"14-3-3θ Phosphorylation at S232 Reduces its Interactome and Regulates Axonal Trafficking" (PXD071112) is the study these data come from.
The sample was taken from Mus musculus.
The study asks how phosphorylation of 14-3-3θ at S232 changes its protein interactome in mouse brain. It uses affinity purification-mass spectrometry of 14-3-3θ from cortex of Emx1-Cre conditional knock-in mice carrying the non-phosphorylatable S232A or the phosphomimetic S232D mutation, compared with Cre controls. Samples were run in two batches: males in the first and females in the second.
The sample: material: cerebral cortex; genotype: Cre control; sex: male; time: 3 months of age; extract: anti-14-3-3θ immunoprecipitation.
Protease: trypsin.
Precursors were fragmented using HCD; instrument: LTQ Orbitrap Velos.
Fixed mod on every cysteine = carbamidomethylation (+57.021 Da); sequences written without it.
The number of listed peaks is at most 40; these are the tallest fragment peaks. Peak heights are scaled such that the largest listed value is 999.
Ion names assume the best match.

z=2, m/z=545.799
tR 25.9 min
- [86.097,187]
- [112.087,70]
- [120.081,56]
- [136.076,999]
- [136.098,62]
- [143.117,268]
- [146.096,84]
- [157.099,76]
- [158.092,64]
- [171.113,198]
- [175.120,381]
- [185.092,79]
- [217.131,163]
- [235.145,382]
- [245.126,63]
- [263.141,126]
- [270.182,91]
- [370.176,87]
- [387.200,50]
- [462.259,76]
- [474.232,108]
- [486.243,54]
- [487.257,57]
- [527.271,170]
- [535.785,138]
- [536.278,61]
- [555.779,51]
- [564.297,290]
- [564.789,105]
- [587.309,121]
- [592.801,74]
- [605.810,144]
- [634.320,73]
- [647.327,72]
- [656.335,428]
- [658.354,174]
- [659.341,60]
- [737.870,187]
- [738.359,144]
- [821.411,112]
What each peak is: y1+ at 175.120, y3+ at 387.200, y4+ at 474.232, y5+ at 587.309, y6+ at 658.354, y7+ at 821.411, b2+ at 171.113, b3+ at 270.182, y1-NH3+ at 158.092, y3-NH3+ at 370.176, a2+ at 143.117, internal SP-CO at 157.099, internal SP at 185.092, internal VY-CO at 235.145, internal VY at 263.141, L/I immonium at 86.097, R-NH3 immonium at 112.087, Y immonium at 136.076
Proposed peptide: GIVYAISPDR (99%)
Modified residues: none | Elemental formula: C49H79N13O15 | Monoisotopic mass: 1089.5819 Da | Intensity explained: 58% | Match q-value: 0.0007 | Protein match: Serine/threonine-protein kinase DCLK1 (Dclk1, Q9JLM8) | Residues: 71-80 | Taxon: Mus musculus | Order not shown by the fragments: G1-I2, P8-D9